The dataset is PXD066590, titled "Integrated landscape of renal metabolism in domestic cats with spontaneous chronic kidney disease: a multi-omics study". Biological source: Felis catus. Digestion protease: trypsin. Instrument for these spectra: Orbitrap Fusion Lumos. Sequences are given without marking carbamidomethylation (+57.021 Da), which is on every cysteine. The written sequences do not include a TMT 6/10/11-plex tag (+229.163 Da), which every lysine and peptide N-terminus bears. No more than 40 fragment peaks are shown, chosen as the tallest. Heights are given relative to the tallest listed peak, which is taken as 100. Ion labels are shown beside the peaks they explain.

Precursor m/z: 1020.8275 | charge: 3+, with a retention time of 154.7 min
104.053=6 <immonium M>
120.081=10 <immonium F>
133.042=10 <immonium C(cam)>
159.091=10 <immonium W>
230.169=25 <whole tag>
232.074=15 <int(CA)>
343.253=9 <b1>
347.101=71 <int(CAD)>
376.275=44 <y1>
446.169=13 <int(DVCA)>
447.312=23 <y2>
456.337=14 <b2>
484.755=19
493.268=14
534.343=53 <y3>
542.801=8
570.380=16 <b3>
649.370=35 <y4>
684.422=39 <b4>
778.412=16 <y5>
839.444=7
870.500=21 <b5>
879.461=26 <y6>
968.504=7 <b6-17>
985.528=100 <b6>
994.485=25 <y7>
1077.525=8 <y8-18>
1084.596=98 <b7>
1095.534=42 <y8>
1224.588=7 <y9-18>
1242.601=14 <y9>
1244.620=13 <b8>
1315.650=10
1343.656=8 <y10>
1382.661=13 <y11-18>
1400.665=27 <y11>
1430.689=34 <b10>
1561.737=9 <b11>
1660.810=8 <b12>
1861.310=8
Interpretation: LLNNWDVCADMVGTFTDTEDSAK (confident)
Modifications: only the fixed ones; Monoisotopic mass: 3059.4622 Da; Mass error: -0.5 ppm; Cleavages seen: 21 of 22